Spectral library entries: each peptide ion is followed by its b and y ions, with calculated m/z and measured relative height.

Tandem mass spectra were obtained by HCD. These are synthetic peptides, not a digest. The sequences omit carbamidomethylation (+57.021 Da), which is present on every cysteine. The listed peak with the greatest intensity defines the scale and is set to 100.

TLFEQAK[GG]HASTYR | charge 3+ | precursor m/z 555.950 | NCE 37
175.119 / 23% y_1; 215.139 / 32% b_2; 338.182 / 8% y_2; 362.207 / 2% b_3; 367.683 / 9% y_6++; 439.230 / 7% y_3
488.752 / 12% y_7++; 524.270 / 13% y_8++; 526.262 / 36% y_4; 588.299 / 8% y_9++; 597.299 / 63% y_5; 652.821 / 17% y_10++
690.346 / 3% b_6; 726.355 / 38% y_11++; 734.358 / 100% y_6; 976.496 / 26% y_7; 1047.533 / 34% y_8; 1175.592 / 13% y_9

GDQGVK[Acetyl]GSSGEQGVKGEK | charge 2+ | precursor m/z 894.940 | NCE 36
147.113 / 5% y_1; 173.056 / 8% b_2; 276.155 / 5% y_2; 301.114 / 16% b_3; 333.177 / 38% y_3; 358.136 / 41% b_4
457.204 / 15% b_5; 461.272 / 49% y_4; 617.362 / 28% y_6; 666.841 / 21% y_13++; 745.420 / 8% y_7; 931.484 / 22% y_9
1018.516 / 20% y_10; 1105.548 / 24% y_11; 1162.570 / 100% y_12; 1332.675 / 64% y_13; 1488.765 / 6% y_15

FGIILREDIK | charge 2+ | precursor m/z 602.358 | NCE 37
147.113 / 50% y_1; 205.097 / 18% b_2; 260.197 / 51% y_2; 318.181 / 18% b_3; 375.224 / 2% y_3; 431.265 / 4% b_4
443.771 / 3% y_7++; 500.314 / 3% y_8++; 504.266 / 2% y_4; 528.824 / 5% y_9++; 660.367 / 8% y_5; 700.450 / 4% b_6
773.452 / 25% y_6; 829.493 / 3% b_7; 886.536 / 35% y_7; 944.520 / 100% b_8; 999.620 / 7% y_8; 1056.641 / 20% y_9

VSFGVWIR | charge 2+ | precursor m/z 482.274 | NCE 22
175.119 / 7% y_1; 187.108 / 51% b_2; 288.203 / 4% y_2; 389.224 / 45% y_6++; 391.198 / 8% b_4; 432.740 / 9% y_7++
474.282 / 36% y_3; 490.266 / 6% b_5; 573.351 / 13% y_4; 630.372 / 62% y_5; 777.441 / 100% y_6; 864.473 / 60% y_7